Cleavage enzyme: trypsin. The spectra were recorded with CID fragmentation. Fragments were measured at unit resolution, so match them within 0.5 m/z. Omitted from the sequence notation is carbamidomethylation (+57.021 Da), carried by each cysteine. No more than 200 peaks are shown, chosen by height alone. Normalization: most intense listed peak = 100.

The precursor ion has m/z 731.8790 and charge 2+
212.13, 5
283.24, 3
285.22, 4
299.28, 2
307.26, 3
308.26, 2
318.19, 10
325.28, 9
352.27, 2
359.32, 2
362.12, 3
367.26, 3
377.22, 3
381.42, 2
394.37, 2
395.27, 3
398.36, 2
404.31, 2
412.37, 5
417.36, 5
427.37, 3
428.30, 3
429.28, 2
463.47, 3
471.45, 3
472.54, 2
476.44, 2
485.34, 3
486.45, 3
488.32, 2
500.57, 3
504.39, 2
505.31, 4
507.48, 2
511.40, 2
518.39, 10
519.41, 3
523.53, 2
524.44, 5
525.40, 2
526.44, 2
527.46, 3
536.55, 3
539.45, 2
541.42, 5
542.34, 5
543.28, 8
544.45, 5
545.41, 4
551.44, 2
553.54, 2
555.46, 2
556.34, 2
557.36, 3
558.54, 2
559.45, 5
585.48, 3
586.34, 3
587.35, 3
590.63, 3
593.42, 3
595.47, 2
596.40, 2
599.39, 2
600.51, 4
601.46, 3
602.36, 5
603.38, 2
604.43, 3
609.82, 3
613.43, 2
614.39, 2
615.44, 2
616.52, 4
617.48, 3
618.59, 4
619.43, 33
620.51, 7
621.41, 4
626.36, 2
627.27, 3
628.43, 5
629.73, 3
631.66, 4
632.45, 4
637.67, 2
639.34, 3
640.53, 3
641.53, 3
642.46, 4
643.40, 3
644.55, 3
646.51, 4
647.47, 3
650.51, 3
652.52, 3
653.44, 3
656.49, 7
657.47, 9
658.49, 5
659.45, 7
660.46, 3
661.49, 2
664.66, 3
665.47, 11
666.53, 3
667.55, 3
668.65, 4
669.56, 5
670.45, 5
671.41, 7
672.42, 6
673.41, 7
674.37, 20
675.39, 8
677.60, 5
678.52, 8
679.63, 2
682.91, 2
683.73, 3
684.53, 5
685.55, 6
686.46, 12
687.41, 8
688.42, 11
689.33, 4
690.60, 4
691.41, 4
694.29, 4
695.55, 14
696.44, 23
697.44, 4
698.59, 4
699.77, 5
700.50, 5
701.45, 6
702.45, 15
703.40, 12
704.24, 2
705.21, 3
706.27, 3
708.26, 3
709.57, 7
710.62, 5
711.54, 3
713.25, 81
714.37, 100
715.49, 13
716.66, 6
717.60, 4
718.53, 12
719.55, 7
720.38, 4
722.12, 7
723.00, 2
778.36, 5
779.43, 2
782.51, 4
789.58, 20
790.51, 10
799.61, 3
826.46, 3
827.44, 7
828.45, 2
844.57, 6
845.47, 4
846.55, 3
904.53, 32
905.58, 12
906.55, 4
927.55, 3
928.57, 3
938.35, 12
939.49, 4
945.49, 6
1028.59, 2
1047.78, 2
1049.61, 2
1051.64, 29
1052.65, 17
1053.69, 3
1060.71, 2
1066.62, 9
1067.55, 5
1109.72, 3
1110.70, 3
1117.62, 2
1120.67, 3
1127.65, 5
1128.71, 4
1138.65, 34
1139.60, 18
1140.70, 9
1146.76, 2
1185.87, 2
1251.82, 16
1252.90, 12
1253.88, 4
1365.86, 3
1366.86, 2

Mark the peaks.
1138.65: y11, 619.43: y6, 904.53: y9, 1051.64: y10, 674.37: b6, 789.58: y8, 1139.60: y11 M+1, 1052.65: y10 M+1, 1251.82: y12, 905.58: y9 M+1, 718.53: y7, 1252.90: y12 M+1, 318.19: y3, 518.39: y5, 790.51: y8 M+1, 657.47: b6-NH3, 325.28: b3, 675.39: b6 M+1, 620.51: y6 M+1, 719.55: y7 M+1, 827.44: b8-NH3, 844.57: b8, 945.49: b9, 700.50: y7-H2O, 417.36: y4, 559.45: b5, 412.37: b4, 1127.65: b11-H2O, 212.13: b2, 826.46: b8-H2O, 928.57: b9-NH3, 519.41: y5 M+1, 307.26: b3-H2O, 927.55: b9-H2O, 1120.67: y11-H2O, 1028.59: b10-H2O, 828.45: b8-NH3 M+1

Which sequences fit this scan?
PNLSFDAVTTVGNK
Assignment confidence: firm
Other candidates: none found

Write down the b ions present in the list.
b2, b3, b4, b5, b6, b8 and b9.